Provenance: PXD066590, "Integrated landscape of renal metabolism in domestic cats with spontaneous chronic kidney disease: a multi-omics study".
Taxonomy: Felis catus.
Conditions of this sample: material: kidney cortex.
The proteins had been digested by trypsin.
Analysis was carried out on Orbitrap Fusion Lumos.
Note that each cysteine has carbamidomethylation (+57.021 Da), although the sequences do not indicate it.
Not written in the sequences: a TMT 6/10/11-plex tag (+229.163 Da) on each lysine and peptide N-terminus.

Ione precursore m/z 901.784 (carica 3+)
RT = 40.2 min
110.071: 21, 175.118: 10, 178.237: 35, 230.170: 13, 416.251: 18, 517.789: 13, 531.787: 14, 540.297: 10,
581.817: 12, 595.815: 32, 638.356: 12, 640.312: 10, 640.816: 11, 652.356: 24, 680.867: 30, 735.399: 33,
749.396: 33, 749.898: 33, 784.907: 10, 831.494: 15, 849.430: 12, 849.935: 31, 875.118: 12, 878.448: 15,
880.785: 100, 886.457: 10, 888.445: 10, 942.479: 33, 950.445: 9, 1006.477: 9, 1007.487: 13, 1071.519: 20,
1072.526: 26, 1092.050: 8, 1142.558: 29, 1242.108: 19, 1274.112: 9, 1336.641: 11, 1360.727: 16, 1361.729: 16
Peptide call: KEDACQLGHAEGPCLGM[Oxidation]VTR (90%)
Modified residues: oxidation on M17; Formula: C106[13C]8H189N31[15N]2O36S3; Explained intensity: 53%; Bonds covered: 9 of 19; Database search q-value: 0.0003; Protein match: Protein AMBP (AMBP, E1CJT2); Position in protein: 227-246; Protein's organism: Felis catus
Identified fragments: {"110.071": "Imm-H", "175.118": "y1", "230.170": "cleaved tag", "416.251": "b3 2+", "531.787": "b5 2+", "595.815": "b6 2+", "652.356": "b7 2+", "680.867": "b8 2+", "749.396": "b9 2+", "749.898": "b9 2+ isotope", "784.907": "b10 2+", "831.494": "b3", "849.430": "b11 2+", "942.479": "y9-CH4SO", "1006.477": "y9", "1071.519": "y10-CH4SO", "1072.526": "y10-CH4SO isotope", "1142.558": "y11-CH4SO", "1336.641": "y13-CH4SO", "1360.727": "b8", "1361.729": "b8 isotope"}